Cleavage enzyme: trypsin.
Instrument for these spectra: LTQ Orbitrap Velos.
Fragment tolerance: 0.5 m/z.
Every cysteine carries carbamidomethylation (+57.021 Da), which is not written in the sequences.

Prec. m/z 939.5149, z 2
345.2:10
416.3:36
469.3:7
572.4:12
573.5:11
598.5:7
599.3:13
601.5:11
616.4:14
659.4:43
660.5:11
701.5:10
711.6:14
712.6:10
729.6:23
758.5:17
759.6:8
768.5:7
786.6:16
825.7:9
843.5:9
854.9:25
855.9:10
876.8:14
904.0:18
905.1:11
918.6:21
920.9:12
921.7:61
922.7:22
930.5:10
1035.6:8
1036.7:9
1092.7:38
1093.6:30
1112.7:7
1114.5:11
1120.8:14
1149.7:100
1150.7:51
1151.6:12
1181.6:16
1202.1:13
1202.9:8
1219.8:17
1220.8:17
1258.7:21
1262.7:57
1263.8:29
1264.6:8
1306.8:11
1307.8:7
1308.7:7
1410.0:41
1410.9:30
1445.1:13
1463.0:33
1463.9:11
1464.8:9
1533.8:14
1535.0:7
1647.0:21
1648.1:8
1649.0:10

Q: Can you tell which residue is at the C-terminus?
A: Arginine, R.

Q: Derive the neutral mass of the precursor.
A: 1877.015 Da, found by subtracting 1.00728 from the m/z and multiplying the difference by 2.

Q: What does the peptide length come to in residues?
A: 19 residues long.

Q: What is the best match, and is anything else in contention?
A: GLQGLFLGGNYVSGVALGR
P(correct): 99%

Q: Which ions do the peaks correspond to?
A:
345.2: y3
416.3: y4
469.3: b5
572.4: y6
598.5: b6-18
599.3: b6-17
616.4: b6
659.4: y7
660.5: y7+i
701.5: a7
711.6: b7-18
729.6: b7
758.5: y8
759.6: y8+i
768.5: b8-18
786.6: b8
843.5: b9
921.7: y9
922.7: y9+i
930.5: p-18(2+)
1035.6: y10
1092.7: y11
1093.6: y11+i
1120.8: b11
1149.7: y12
1150.7: y12+i
1219.8: b12
1262.7: y13
1263.8: y13+i
1306.8: b13
1307.8: b13+i
1410.0: y14
1410.9: y14+i
1463.0: b15
1463.9: b15+i
1533.8: b16
1535.0: b16+i
1647.0: b17
1648.1: b17+i

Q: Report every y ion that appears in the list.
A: y3, y4, y6, y7, y8, y9, y10, y11, y12, y13 and y14.